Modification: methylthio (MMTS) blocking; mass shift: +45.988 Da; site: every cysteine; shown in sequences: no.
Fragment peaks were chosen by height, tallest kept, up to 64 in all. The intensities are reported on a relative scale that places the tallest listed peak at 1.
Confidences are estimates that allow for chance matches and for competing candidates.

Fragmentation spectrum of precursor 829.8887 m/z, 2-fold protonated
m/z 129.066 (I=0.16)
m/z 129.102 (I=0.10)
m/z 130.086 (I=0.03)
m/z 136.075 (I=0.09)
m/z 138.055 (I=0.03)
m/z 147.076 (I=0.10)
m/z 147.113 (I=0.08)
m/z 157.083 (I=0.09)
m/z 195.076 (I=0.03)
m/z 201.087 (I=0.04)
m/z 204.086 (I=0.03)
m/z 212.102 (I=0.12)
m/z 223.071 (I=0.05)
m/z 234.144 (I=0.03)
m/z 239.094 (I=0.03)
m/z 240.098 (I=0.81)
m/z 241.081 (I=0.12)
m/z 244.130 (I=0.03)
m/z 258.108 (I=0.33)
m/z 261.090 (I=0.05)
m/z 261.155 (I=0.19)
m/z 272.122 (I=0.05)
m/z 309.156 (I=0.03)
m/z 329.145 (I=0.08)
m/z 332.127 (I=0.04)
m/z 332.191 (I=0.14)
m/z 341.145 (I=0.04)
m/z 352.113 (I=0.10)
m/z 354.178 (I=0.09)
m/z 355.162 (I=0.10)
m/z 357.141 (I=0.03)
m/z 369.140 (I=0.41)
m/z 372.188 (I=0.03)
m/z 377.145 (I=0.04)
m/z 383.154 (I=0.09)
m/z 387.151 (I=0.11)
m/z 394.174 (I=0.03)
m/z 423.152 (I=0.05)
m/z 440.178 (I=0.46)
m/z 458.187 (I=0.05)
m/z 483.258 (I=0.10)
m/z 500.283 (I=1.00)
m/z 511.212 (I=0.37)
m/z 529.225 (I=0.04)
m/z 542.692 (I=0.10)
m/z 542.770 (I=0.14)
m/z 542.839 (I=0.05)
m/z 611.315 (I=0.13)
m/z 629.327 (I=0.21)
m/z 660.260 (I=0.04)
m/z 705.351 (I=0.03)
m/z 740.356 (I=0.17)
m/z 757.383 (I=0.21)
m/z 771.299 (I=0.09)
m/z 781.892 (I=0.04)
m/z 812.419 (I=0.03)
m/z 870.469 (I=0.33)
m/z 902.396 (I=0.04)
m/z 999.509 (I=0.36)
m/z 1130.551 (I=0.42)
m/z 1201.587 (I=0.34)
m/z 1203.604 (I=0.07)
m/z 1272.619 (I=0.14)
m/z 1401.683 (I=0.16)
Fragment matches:
129.102: y(1)-H2O
130.086: y(1)-NH3
147.113: y(1)
201.087: EA internal
240.098: b(2)-H2O
241.081: b(2)-NH3
244.130: y(2)-NH3
258.108: b(2)
261.090: ME internal
261.155: y(2)
272.122: EAA internal
329.145: QEA internal
332.127: AME internal
332.191: y(3)
354.178: PAAN internal
355.162: QEP internal
369.140: b(3)-H2O
387.151: b(3)
440.178: b(4)-H2O
458.187: b(4)
483.258: y(5)-NH3
500.283: y(5)
511.212: b(5)-H2O
529.225: b(5)
611.315: y(6)-H2O
629.327: y(6)
660.260: b(6)
740.356: y(7)-NH3
757.383: y(7)
771.299: b(7)-H2O
870.469: y(8)
902.396: b(8)
999.509: y(9)
1130.551: y(10)
1201.587: y(11)
1272.619: y(12)
Proposed peptides: {"EQEAAMEIQEPAANK": "99%"}
Modifications: none; Calculated monoisotopic mass: 1657.7618 Da; Explained intensity: 80%; Cleavages seen: 12 of 14; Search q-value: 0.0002; Protein: PHD finger protein 3 (PHF3, Q92576); Position in protein: 1069-1083; Species: Homo sapiens; Order taken from the database: E1-Q2, P11-A12

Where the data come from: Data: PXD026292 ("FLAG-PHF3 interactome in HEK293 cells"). Derived from Homo sapiens. Sample details: strain: HEK293T; material: cells (anti-FLAG immunoprecipitate); time: 48 h after transfection; extract: glycine eluate, trypsin digest. Proteins were subjected to digestion with trypsin. The instrument was Q Exactive, and the fragmentation method was HCD.